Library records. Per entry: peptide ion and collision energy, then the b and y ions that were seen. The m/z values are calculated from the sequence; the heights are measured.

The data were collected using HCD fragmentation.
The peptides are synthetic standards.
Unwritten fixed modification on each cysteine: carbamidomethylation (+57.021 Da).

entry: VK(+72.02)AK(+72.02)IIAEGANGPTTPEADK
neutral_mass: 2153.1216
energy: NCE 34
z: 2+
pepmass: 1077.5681
peakList:
  - [147.113, 117, "y1"]
  - [262.140, 78, "y2"]
  - [300.192, 730, "b2"]
  - [333.177, 209, "y3"]
  - [371.229, 634, "b3"]
  - [559.272, 1000, "y5"]
  - [571.345, 405, "b4"]
  - [660.320, 180, "y6"]
  - [684.429, 300, "b5"]
  - [858.420, 268, "y8"]
  - [915.442, 341, "y9"]
  - [1029.485, 144, "y10"]
  - [1100.522, 73, "y11"]
  - [1157.543, 396, "y12"]
  - [1286.586, 219, "y13"]
  - [1357.623, 381, "y14"]
  - [1470.707, 328, "y15"]
  - [1583.791, 140, "y16"]
  - [1854.944, 76, "y18"]

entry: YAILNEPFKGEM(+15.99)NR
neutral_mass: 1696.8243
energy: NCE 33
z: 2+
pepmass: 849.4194
peakList:
  - [175.119, 482, "y1"]
  - [235.108, 1000, "b2"]
  - [348.192, 546, "b3"]
  - [449.216, 45, "y7(2+)"]
  - [497.742, 75, "y8(2+)"]
  - [619.285, 123, "y10(2+)"]
  - [622.261, 233, "y5"]
  - [675.827, 220, "y11(2+)"]
  - [732.369, 182, "y12(2+)"]
  - [750.356, 144, "y6"]
  - [994.477, 777, "y8"]
  - [1123.520, 114, "y9"]
  - [1237.563, 224, "y10"]
  - [1350.647, 125, "y11"]

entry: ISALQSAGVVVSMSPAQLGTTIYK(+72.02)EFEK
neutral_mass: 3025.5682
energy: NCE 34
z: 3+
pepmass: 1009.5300
peakList:
  - [147.113, 197, "y1"]
  - [201.123, 156, "b2"]
  - [272.160, 327, "b3"]
  - [385.245, 76, "b4"]
  - [423.224, 232, "y3"]
  - [513.303, 185, "b5"]
  - [552.266, 247, "y4"]
  - [728.394, 169, "b8"]
  - [752.383, 363, "y5"]
  - [827.462, 371, "b9"]
  - [915.446, 656, "y6"]
  - [926.531, 270, "b10"]
  - [1025.599, 114, "b11"]
  - [1028.530, 292, "y7"]
  - [1129.578, 356, "y8"]
  - [1230.625, 220, "y9"]
  - [1287.647, 1000, "y10"]
  - [1321.673, 729, "y24(2+)"]
  - [1400.731, 324, "y11"]
  - [1696.879, 182, "y14"]

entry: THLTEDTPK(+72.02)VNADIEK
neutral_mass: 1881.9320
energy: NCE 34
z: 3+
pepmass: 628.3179
peakList:
  - [147.113, 614, "y1"]
  - [239.114, 798, "b2"]
  - [276.155, 341, "y2"]
  - [352.198, 396, "b3"]
  - [389.239, 206, "y3"]
  - [453.246, 172, "b4"]
  - [504.266, 166, "y4"]
  - [543.295, 949, "y9(2+)"]
  - [575.304, 323, "y5"]
  - [582.288, 142, "b5"]
  - [689.346, 925, "y6"]
  - [690.344, 265, "b12(2+)"]
  - [697.315, 452, "b6"]
  - [788.415, 1000, "y7"]
  - [798.363, 507, "b7"]
  - [988.531, 352, "y8"]
  - [1085.584, 329, "y9"]
  - [1095.532, 180, "b9"]

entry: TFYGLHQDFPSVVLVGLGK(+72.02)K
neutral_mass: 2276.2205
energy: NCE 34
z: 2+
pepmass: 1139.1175
peakList:
  - [147.113, 174, "y1"]
  - [249.123, 185, "b2"]
  - [347.229, 313, "y2"]
  - [404.250, 613, "y3"]
  - [469.208, 118, "b4"]
  - [517.334, 235, "y4"]
  - [574.356, 1000, "y5"]
  - [582.292, 88, "b5"]
  - [673.424, 340, "y6"]
  - [696.833, 43, "b12(2+)"]
  - [719.351, 274, "b6"]
  - [786.508, 325, "y7"]
  - [802.909, 38, "b14(2+)"]
  - [847.410, 173, "b7"]
  - [848.475, 104, "y15(2+)"]
  - [885.577, 189, "y8"]
  - [962.437, 405, "b8"]
  - [984.645, 53, "y9"]
  - [1109.505, 459, "b9"]
  - [1168.730, 339, "y11"]
  - [1293.590, 85, "b11"]
  - [1315.798, 190, "y12"]
  - [1392.658, 136, "b12"]
  - [1430.825, 145, "y13"]
  - [1491.727, 192, "b13"]
  - [1558.884, 111, "y14"]
  - [1604.811, 136, "b14"]
  - [1695.943, 92, "y15"]
  - [1703.879, 50, "b15"]
  - [1760.901, 54, "b16"]

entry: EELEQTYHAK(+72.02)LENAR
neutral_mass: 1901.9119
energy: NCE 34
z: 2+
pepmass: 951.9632
peakList:
  - [175.119, 255, "y1"]
  - [246.156, 52, "y2"]
  - [259.092, 424, "b2"]
  - [360.199, 178, "y3"]
  - [372.177, 173, "b3"]
  - [489.242, 214, "y4"]
  - [501.219, 52, "b4"]
  - [505.773, 294, "y8(2+)"]
  - [587.304, 73, "y9(2+)"]
  - [602.326, 233, "y5"]
  - [637.828, 89, "y10(2+)"]
  - [701.857, 103, "y11(2+)"]
  - [730.325, 48, "b6"]
  - [766.379, 95, "y12(2+)"]
  - [802.442, 438, "y6"]
  - [822.921, 202, "y13(2+)"]
  - [873.479, 862, "y7"]
  - [887.442, 86, "y14(2+)"]
  - [1010.538, 1000, "y8"]
  - [1030.448, 60, "b8"]
  - [1101.485, 66, "b9"]
  - [1173.601, 701, "y9"]
  - [1274.649, 583, "y10"]
  - [1301.601, 58, "b10"]
  - [1402.707, 271, "y11"]
  - [1531.750, 153, "y12"]

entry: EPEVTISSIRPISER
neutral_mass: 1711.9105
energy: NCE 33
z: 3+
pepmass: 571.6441
peakList:
  - [175.119, 97, "y1"]
  - [227.103, 28, "b2"]
  - [301.169, 3, "y5(2+)"]
  - [304.162, 5, "y2"]
  - [379.219, 7, "y6(2+)"]
  - [391.194, 19, "y3"]
  - [435.761, 14, "y7(2+)"]
  - [479.277, 61, "y8(2+)"]
  - [504.278, 3, "y4"]
  - [522.793, 324, "y9(2+)"]
  - [579.336, 343, "y10(2+)"]
  - [601.330, 77, "y5"]
  - [629.859, 1000, "y11(2+)"]
  - [661.869, 4, "b12(2+)"]
  - [679.394, 259, "y12(2+)"]
  - [705.385, 3, "b13(2+)"]
  - [743.915, 236, "y13(2+)"]
  - [792.441, 9, "y14(2+)"]
  - [957.548, 3, "y8"]
  - [1044.580, 5, "y9"]

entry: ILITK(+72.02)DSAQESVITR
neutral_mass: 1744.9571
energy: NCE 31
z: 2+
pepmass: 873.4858
peakList:
  - [175.119, 482, "y1"]
  - [227.175, 1000, "b2"]
  - [276.167, 253, "y2"]
  - [340.259, 131, "b3"]
  - [389.251, 354, "y3"]
  - [441.307, 103, "b4"]
  - [488.319, 42, "y4"]
  - [553.278, 154, "y10(2+)"]
  - [575.351, 128, "y5"]
  - [641.423, 12, "b5"]
  - [653.336, 98, "y11(2+)"]
  - [703.860, 63, "y12(2+)"]
  - [704.394, 204, "y6"]
  - [756.450, 26, "b6"]
  - [760.402, 54, "y13(2+)"]
  - [816.944, 41, "y14(2+)"]
  - [832.452, 117, "y7"]
  - [843.482, 24, "b7"]
  - [903.489, 105, "y8"]
  - [990.521, 558, "y9"]
  - [1105.548, 682, "y10"]
  - [1305.664, 363, "y11"]
  - [1406.712, 313, "y12"]
  - [1519.796, 311, "y13"]

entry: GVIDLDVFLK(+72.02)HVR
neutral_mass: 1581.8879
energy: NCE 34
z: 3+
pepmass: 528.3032
peakList:
  - [157.097, 214, "b2"]
  - [175.119, 234, "y1"]
  - [274.187, 157, "y2"]
  - [411.246, 303, "y3"]
  - [436.261, 104, "y6(2+)"]
  - [485.795, 183, "y7(2+)"]
  - [543.309, 106, "y8(2+)"]
  - [599.851, 225, "y9(2+)"]
  - [611.362, 456, "y4"]
  - [657.364, 185, "y10(2+)"]
  - [713.906, 80, "y11(2+)"]
  - [724.446, 481, "y5"]
  - [871.515, 1000, "y6"]
  - [970.583, 413, "y7"]
  - [1085.610, 427, "y8"]
  - [1198.694, 68, "y9"]
  - [1313.721, 66, "y10"]

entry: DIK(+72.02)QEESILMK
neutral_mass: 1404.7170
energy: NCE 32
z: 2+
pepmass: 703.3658
peakList:
  - [147.113, 826, "y1"]
  - [229.118, 529, "b2"]
  - [278.153, 412, "y2"]
  - [391.237, 463, "y3"]
  - [408.193, 17, "b6(2+)"]
  - [429.234, 1000, "b3"]
  - [504.321, 55, "y4"]
  - [557.293, 181, "b4"]
  - [589.310, 799, "y9(2+)"]
  - [591.353, 165, "y5"]
  - [645.852, 20, "y10(2+)"]
  - [720.396, 99, "y6"]
  - [849.439, 695, "y7"]
  - [977.497, 892, "y8"]
  - [1177.613, 515, "y9"]

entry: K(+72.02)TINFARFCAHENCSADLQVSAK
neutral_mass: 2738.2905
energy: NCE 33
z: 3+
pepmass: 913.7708
peakList:
  - [147.113, 1000, "y1"]
  - [218.150, 68, "y2"]
  - [302.171, 71, "b2"]
  - [404.250, 56, "y4"]
  - [415.255, 303, "b3"]
  - [605.805, 94, "b9(2+)"]
  - [760.420, 89, "y7"]
  - [774.375, 234, "b12(2+)"]
  - [954.928, 74, "b15(2+)"]
  - [1047.960, 327, "b17(2+)"]
  - [1192.563, 67, "y11"]
  - [1321.605, 249, "y12"]